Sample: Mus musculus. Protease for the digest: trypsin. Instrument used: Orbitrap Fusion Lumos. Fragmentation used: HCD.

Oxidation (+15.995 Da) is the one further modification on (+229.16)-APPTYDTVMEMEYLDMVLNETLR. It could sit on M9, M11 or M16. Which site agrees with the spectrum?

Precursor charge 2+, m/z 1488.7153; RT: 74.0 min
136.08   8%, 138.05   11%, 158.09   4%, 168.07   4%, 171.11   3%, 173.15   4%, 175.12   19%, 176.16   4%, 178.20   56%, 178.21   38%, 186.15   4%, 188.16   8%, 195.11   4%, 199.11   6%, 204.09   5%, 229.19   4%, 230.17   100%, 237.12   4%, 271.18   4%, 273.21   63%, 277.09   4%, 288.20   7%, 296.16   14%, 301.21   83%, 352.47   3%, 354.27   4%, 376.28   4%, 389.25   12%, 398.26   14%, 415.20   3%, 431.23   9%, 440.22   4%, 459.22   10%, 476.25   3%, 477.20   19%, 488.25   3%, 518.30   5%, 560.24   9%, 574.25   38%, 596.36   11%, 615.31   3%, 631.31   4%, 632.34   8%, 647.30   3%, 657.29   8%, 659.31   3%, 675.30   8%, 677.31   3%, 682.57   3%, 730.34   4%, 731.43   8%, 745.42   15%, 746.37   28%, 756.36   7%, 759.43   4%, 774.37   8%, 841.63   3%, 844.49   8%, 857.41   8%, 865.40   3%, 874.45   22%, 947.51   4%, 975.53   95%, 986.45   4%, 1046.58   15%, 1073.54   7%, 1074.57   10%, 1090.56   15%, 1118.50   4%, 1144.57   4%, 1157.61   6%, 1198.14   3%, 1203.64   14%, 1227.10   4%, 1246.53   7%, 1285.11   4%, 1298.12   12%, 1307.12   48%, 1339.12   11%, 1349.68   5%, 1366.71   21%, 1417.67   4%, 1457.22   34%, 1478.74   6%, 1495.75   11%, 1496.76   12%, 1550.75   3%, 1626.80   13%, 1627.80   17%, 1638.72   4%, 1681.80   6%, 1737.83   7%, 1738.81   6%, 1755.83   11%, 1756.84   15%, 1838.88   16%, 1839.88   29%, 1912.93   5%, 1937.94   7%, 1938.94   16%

With the modification on M9 there is a fit to y13 at 1626.80 and y14 at 1755.83; with it on M11 there is not. M9, not M16, is consistent with y8 at 975.53, y9 at 1090.56 and y11 at 1366.71. The position is M9, as in (+229.16)-APPTYDTVM(+15.99)EMEYLDMVLNETLR.

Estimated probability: 0.99
Assigned peaks: 136.08 is immonium Y, 158.09 is y1-NH3, 175.12 is y1, 230.17 is intact tag, 271.18 is y2-NH3, 273.21 is a1, 288.20 is y2, 296.16 is internal PPT, 301.21 is b1, 389.25 is y3, 398.26 is b2, 459.22 is internal PPTY, 477.20 is internal PTYD, 518.30 is y4, 574.25 is internal PPTYD, 596.36 is b4, 615.31 is y5-NH3, 632.34 is y5, 675.30 is internal PPTYDT, 677.31 is internal PTYDTV, 731.43 is a5, 745.42 is y6, 759.43 is b5, 844.49 is y7, 874.45 is b6, 975.53 is y8, 1046.58 is a8, 1073.54 is y9-NH3, 1074.57 is b8, 1090.56 is y9, 1157.61 is b9-CH4SO, 1203.64 is y10, 1349.68 is y11-NH3, 1366.71 is y11, 1495.75 is y12, 1496.76 is y12 13C, 1626.80 is y13, 1627.80 is y13 13C, 1737.83 is y14-H2O, 1738.81 is y14-NH3, 1755.83 is y14, 1756.84 is y14 13C, 1838.88 is y15-CH4SO, 1839.88 is y15-CH4SO 13C, 1937.94 is y16-CH4SO, 1938.94 is y16-CH4SO 13C